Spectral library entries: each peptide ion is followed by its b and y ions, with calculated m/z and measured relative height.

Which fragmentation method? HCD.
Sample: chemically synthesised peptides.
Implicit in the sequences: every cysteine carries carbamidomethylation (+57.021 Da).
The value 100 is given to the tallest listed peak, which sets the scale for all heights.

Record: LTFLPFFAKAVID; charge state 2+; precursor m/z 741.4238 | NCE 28
m/z 134.045 intensidad 4 "y1"
m/z 215.139 intensidad 36 "b2"
m/z 247.129 intensidad 42 "y2"
m/z 362.207 intensidad 95 "b3"
m/z 417.234 intensidad 1 "y4"
m/z 455.755 intensidad 1 "y8 2+"
m/z 475.292 intensidad 25 "b4"
m/z 504.282 intensidad 53 "y9 2+"
m/z 533.310 intensidad 1 "b9 2+"
m/z 545.329 intensidad 16 "y5"
m/z 560.824 intensidad 10 "y10 2+"
m/z 568.829 intensidad 9 "b10 2+"
m/z 572.344 intensidad 2 "b5"
m/z 616.366 intensidad 12 "y6"
m/z 618.363 intensidad 2 "b11 2+"
m/z 674.905 intensidad 1 "b12 2+"
m/z 719.413 intensidad 2 "b6"
m/z 763.435 intensidad 13 "y7"
m/z 866.481 intensidad 2 "b7"
m/z 910.503 intensidad 8 "y8"
m/z 937.518 intensidad 2 "b8"
m/z 1007.556 intensidad 100 "y9"
m/z 1065.613 intensidad 2 "b9"
m/z 1120.640 intensidad 7 "y10"
m/z 1136.650 intensidad 14 "b10"
m/z 1235.719 intensidad 23 "b11"
m/z 1267.708 intensidad 6 "y11"
m/z 1348.803 intensidad 1 "b12"
m/z 1368.756 intensidad 1 "y12"

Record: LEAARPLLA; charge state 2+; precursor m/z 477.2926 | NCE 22
m/z 203.139 intensidad 7 "y2"
m/z 243.134 intensidad 56 "b2"
m/z 314.171 intensidad 7 "b3"
m/z 356.229 intensidad 1 "y7 2+"
m/z 376.227 intensidad 7 "b7 2+"
m/z 385.208 intensidad 1 "b4"
m/z 413.276 intensidad 5 "y4"
m/z 420.751 intensidad 2 "y8 2+"
m/z 432.769 intensidad 32 "b8 2+"
m/z 541.309 intensidad 7 "b5"
m/z 569.377 intensidad 5 "y5"
m/z 638.362 intensidad 1 "b6"
m/z 640.414 intensidad 12 "y6"
m/z 711.451 intensidad 100 "y7"
m/z 751.446 intensidad 20 "b7"
m/z 840.494 intensidad 17 "y8"
m/z 864.530 intensidad 6 "b8"

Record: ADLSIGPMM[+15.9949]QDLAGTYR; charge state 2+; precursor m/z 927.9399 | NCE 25
m/z 338.182 intensidad 9 "y2"
m/z 387.187 intensidad 27 "b4"
m/z 496.251 intensidad 21 "y4"
m/z 500.271 intensidad 7 "b5"
m/z 567.289 intensidad 13 "y5"
m/z 649.797 intensidad 27 "y11 2+"
m/z 678.308 intensidad 52 "y12 2+"
m/z 680.373 intensidad 8 "y6"
m/z 734.850 intensidad 29 "y13 2+"
m/z 778.366 intensidad 11 "y14 2+"
m/z 923.458 intensidad 11 "y8"
m/z 1070.494 intensidad 13 "y9"
m/z 1298.587 intensidad 43 "y11"
m/z 1355.608 intensidad 100 "y12"
m/z 1468.692 intensidad 11 "y13"

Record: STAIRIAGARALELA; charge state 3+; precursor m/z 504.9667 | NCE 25
m/z 189.087 intensidad 7 "b2"
m/z 203.139 intensidad 8 "y2"
m/z 260.124 intensidad 1 "b3"
m/z 265.158 intensidad 1 "b5 2+"
m/z 321.700 intensidad 1 "b6 2+"
m/z 332.182 intensidad 1 "y3"
m/z 357.219 intensidad 1 "b7 2+"
m/z 499.299 intensidad 8 "b10 2+"
m/z 529.309 intensidad 1 "b5"
m/z 534.817 intensidad 1 "b11 2+"
m/z 570.846 intensidad 2 "y11 2+"
m/z 591.359 intensidad 6 "b12 2+"
m/z 627.388 intensidad 8 "y12 2+"
m/z 642.393 intensidad 2 "b6"
m/z 655.881 intensidad 100 "b13 2+"
m/z 662.907 intensidad 50 "y13 2+"
m/z 672.404 intensidad 1 "y6"
m/z 712.423 intensidad 63 "b14 2+"
m/z 713.430 intensidad 14 "b7"
m/z 800.462 intensidad 2 "y8"
m/z 871.500 intensidad 1 "y9"

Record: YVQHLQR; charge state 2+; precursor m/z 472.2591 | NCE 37
m/z 175.119 intensidad 100 "y1"
m/z 303.178 intensidad 12 "y2"
m/z 416.262 intensidad 13 "y3"
m/z 553.320 intensidad 25 "y4"
m/z 681.379 intensidad 40 "y5"